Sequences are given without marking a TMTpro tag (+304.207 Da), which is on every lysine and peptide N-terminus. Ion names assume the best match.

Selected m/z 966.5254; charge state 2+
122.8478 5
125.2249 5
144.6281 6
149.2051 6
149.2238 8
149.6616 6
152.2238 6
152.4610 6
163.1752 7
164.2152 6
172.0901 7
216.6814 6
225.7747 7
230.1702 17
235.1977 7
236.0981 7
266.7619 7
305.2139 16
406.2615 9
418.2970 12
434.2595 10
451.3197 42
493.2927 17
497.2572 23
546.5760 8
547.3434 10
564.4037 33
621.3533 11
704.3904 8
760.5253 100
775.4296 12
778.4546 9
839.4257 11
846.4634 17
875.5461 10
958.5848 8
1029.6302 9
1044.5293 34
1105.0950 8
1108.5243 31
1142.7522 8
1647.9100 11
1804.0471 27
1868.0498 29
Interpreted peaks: y1 +K (451.3197), y2 +L (564.4037), y4 +PV (760.5253), y5 +D (875.5461), b1 +T (406.2615), b2 +S (493.2927), b3 +Q (621.3533), b5 +M[Oxidation]A (839.4257), y6-CH4SO (958.5848), y7-CH4SO (1029.6302), b4-CH4SO (704.3904), b5-CH4SO (775.4296), b6-CH4SO (846.4634), b8-CH4SO (1108.5243), cleaved tag (305.2139)
Peptide matches:
#1 TSQM[Oxidation]AAM[Oxidation]DPVLK | very high, 99%
Molecular formula: C70[13C]14H144N16[15N]4O26S2; Precursor error: +0.5 ppm; Backbone bonds with an ion: 8 of 11; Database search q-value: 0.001; Taxon: Mus musculus; Observed mass: 1931.036 Da

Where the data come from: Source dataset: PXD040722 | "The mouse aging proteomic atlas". Origin (species): Mus musculus. The sample: strain: C57BL/6J; genotype: wild type; mixed in run: ages 6, 15, 24 and 30 months. Proteolysis was carried out with trypsin. Data were collected on Orbitrap Fusion Lumos.